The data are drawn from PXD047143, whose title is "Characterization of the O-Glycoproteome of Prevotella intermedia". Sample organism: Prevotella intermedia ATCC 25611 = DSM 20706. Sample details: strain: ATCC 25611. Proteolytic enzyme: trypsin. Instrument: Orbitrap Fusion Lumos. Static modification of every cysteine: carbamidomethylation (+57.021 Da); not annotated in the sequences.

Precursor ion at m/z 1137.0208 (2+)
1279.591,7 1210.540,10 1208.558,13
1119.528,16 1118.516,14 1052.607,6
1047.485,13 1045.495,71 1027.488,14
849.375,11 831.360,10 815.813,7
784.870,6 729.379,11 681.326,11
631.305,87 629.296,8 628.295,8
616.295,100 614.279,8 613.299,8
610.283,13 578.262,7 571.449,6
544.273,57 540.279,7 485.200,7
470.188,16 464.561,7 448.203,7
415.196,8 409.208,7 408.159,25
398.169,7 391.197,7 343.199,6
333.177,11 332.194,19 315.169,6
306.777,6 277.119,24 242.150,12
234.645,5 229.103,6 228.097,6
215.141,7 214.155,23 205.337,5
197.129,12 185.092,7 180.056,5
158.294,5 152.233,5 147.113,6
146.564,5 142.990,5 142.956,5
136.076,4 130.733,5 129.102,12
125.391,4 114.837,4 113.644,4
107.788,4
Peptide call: QLTTNSAYDAYPVW[Dioxidation]SPDGQK (0.90)
Matched intensity: 53%
Bond coverage: 10 of 19
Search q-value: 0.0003
Measured neutral mass: 2272.027 Da
Order not shown by the fragments: Q1-L2, T4-D9, P12-V13, P16-D17, G18-Q19
Peak labels:
1279.591,7 [y11] 1210.540,10 [b11-H2O] 1208.558,13 [y10]
1119.528,16 [n/a] 1118.516,14 [n/a] 1052.607,6 [n/a]
1047.485,13 [n/a] 1045.495,71 [y9] 1027.488,14 [y9-H2O]
849.375,11 [y7] 831.360,10 [y7-H2O] 815.813,7 [n/a]
784.870,6 [n/a] 729.379,11 [n/a] 681.326,11 [n/a]
631.305,87 [y6] 629.296,8 [n/a] 628.295,8 [b6-NH3]
616.295,100 [n/a] 614.279,8 [y6-NH3] 613.299,8 [y6-H2O]
610.283,13 [n/a] 578.262,7 [int(YPVW[Dioxidation])] 571.449,6 [n/a]
544.273,57 [y5] 540.279,7 [b5-H2O] 485.200,7 [n/a]
470.188,16 [n/a] 464.561,7 [n/a] 448.203,7 [n/a]
415.196,8 [int(PVW[Dioxidation])] 409.208,7 [n/a] 408.159,25 [n/a]
398.169,7 [int(PDGQ)] 391.197,7 [n/a] 343.199,6 [b3]
333.177,11 [n/a] 332.194,19 [y3] 315.169,6 [y3-NH3]
306.777,6 [n/a] 277.119,24 [n/a] 242.150,12 [b2]
234.645,5 [n/a] 229.103,6 [n/a] 228.097,6 [n/a]
215.141,7 [int(LT)] 214.155,23 [a2] 205.337,5 [n/a]
197.129,12 [int(PV)] 185.092,7 [int(SP)] 180.056,5 [n/a]
158.294,5 [n/a] 152.233,5 [n/a] 147.113,6 [y1]
146.564,5 [n/a] 142.990,5 [n/a] 142.956,5 [n/a]
136.076,4 [Y immonium] 130.733,5 [n/a] 129.102,12 [y1-H2O]
125.391,4 [n/a] 114.837,4 [n/a] 113.644,4 [n/a]
107.788,4 [n/a]